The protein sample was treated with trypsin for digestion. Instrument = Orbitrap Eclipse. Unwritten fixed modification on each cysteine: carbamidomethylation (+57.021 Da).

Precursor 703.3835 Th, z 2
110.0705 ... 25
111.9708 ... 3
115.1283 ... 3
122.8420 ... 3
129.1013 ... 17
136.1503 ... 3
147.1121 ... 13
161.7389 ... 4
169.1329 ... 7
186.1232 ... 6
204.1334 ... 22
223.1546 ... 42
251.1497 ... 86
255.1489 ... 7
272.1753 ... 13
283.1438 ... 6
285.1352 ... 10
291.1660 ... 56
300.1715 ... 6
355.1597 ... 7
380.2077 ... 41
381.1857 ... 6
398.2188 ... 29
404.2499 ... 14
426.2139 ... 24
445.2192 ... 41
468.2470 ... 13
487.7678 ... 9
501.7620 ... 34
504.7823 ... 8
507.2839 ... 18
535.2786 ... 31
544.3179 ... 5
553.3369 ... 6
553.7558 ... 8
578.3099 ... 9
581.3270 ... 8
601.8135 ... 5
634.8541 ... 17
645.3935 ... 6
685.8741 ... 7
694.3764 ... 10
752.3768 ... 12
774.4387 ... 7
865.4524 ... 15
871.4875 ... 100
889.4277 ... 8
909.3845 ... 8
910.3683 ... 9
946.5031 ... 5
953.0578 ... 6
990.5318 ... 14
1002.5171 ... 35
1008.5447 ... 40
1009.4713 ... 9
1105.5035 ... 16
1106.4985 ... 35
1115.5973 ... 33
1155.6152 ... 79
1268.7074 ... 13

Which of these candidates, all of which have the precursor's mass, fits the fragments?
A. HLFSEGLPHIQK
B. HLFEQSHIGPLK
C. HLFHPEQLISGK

C
How many b and y ions does each candidate match? 9 for A, 9 for B and 23 for C.

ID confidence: secure
Annotation: immonium H at 110.07 | y1-H2O at 129.10 | y1 at 147.11 | y2-H2O at 186.12 | y2 at 204.13 | a2 at 223.15 | b2 at 251.15 | int(FH) at 285.14 | y3 at 291.17 | int(PEQ) at 355.16 | b3-H2O at 380.21 | b6++ at 381.19 | b3 at 398.22 | y4 at 404.25 | b7++ at 445.22 | int(PEQL) at 468.25 | b8++ at 501.76 | y9++ at 504.78 | a4 at 507.28 | b4 at 535.28 | y10++ at 578.31 | int(PEQLI) at 581.33 | b10++ at 601.81 | y11++ at 634.85 | y6 at 645.39 | precursor-H2O++ at 694.38 | y7 at 774.44 | y8 at 871.49 | b7 at 889.43 | y9-H2O at 990.53 | b8 at 1002.52 | y9 at 1008.54 | b9 at 1115.60 | y10 at 1155.62 | y11 at 1268.71